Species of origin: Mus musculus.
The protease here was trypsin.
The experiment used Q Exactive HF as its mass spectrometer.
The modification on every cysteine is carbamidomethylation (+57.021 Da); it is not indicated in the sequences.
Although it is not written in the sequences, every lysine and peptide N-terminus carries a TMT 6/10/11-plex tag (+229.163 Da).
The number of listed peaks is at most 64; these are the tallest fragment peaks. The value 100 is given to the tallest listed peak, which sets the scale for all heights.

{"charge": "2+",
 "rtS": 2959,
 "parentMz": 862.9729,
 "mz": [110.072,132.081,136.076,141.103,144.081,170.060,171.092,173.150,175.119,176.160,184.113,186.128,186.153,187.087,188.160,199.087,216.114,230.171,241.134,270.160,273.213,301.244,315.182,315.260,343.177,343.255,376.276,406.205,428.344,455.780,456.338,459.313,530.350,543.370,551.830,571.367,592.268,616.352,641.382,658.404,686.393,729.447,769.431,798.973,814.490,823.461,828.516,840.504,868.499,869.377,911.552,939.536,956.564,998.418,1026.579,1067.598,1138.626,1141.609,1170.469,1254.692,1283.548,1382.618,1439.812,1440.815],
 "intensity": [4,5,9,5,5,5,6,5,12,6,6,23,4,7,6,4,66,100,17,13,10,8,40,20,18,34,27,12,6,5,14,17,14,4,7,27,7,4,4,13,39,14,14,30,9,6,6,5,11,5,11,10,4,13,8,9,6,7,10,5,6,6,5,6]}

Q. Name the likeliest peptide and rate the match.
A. LIDDM[Oxidation]VAQAM[Oxidation]K (0.99)

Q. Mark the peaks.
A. cleaved tag = 230.171; a_1 = 315.260; b_1 = 343.255; y_1 = 376.276; a_2 = 428.344; b_2 = 456.338; y_2-CH4SO = 459.313; y_3-CH4SO = 530.350; a_3 = 543.370; b_3 = 571.367; b_4 = 686.393; y_5-CH4SO = 729.447; b_5-CH4SO = 769.431; y_6-CH4SO = 828.516; b_6-CH4SO = 868.499; b_7-CH4SO = 939.536; b_8-CH4SO = 1067.598; b_9-CH4SO = 1138.626

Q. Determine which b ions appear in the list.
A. b1, b2, b3 and b4.

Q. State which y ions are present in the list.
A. y1.